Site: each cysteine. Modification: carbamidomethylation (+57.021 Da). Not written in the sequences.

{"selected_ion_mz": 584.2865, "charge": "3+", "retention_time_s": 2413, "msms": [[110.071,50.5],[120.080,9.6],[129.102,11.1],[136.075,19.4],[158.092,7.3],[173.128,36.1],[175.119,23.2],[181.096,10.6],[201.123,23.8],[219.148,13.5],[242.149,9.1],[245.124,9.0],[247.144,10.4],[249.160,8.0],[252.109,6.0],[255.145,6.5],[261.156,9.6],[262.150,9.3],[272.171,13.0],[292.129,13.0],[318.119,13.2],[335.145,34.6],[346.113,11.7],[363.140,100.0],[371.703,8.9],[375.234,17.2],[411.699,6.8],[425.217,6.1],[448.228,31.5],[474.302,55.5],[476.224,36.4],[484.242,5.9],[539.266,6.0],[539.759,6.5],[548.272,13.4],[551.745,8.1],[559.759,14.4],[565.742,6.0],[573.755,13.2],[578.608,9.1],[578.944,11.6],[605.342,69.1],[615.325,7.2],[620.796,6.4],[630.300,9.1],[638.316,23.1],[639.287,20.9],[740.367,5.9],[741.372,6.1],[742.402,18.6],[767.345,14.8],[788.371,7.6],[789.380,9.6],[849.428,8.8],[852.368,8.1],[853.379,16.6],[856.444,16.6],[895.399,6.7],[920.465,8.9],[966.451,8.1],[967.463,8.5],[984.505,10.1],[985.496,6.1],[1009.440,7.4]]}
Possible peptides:
* [Gln->pyro-Glu]-QNHIYQQNHMVLSR	0.99
PTMs: cyclisation to pyroglutamate on the N-terminus | Molecular formula: C75H115N25O22S | Monoisotopic mass: 1749.8369 Da | Mass error: +0.4 ppm | Matched intensity: 72% | Organism: Homo sapiens | Observed mass: 1749.838 Da | Stretches of unproven order: Q1-H3
Peak identities:
110.071	H immonium
136.075	Y immonium
158.092	y1-NH3
173.128	internal LS-CO
175.119	y1
201.123	internal LS
245.124	y2-NH3
252.109	internal NH
262.150	y2
292.129	internal YQ
335.145	a3
346.113	b3-NH3
363.140	b3
371.703	y6²⁺
375.234	y3
448.228	a4
474.302	y4
476.224	b4
484.242	y8-NH3²⁺
548.272	y9-NH3²⁺
573.755	b9²⁺
578.608	precursor-NH3³⁺
578.944	precursor-NH3³⁺+i
605.342	y5
638.316	y10²⁺
639.287	b5
742.402	y6
767.345	b6
856.444	y7
895.399	b7
984.505	y8
1009.440	b8

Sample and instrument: Biological source: Homo sapiens. The sample: clinical group: histologically normal; time: adult; material: B cells; extract: basic reversed-phase peptide fractionation; method: basic reversed-phase fractionation, LTQ Orbitrap Elite; fraction: 08. Digestion of the proteins employed trypsin. For these spectra the fragmentation method was HCD.